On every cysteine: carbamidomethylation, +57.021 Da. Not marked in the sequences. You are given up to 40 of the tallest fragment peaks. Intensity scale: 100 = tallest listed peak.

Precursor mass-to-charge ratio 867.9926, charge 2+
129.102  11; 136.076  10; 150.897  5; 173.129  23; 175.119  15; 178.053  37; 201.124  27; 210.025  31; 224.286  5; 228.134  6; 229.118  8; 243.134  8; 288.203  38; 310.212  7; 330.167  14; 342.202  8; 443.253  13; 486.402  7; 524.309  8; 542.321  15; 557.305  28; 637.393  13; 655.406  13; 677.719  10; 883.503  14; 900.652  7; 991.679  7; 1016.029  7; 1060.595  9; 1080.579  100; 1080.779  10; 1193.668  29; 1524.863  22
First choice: TVELVLPANLQPGDLR (secure)
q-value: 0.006
Specificity: one end was not made by the enzyme
Order not shown by the fragments: T1-V2, P7-Q11, P12-D14
Peak labels:
129.102  11 <?>; 136.076  10 <?>; 150.897  5 <?>; 173.129  23 <a2>; 175.119  15 <y1>; 178.053  37 <?>; 201.124  27 <b2>; 210.025  31 <?>; 224.286  5 <?>; 228.134  6 <int NL>; 229.118  8 <int VE>; 243.134  8 <int EL>; 288.203  38 <y2>; 310.212  7 <int VLP>; 330.167  14 <b3>; 342.202  8 <int VEL>; 443.253  13 <b4>; 486.402  7 <?>; 524.309  8 <b5-H2O>; 542.321  15 <b5>; 557.305  28 <y5>; 637.393  13 <b6-H2O>; 655.406  13 <b6>; 677.719  10 <?>; 883.503  14 <?>; 900.652  7 <?>; 991.679  7 <?>; 1016.029  7 <?>; 1060.595  9 <?>; 1080.579  100 <y10>; 1080.779  10 <?>; 1193.668  29 <y11>; 1524.863  22 <?>

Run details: The digestion used trypsin. Instrument used: Q Exactive Plus. Fragmentation used: HCD.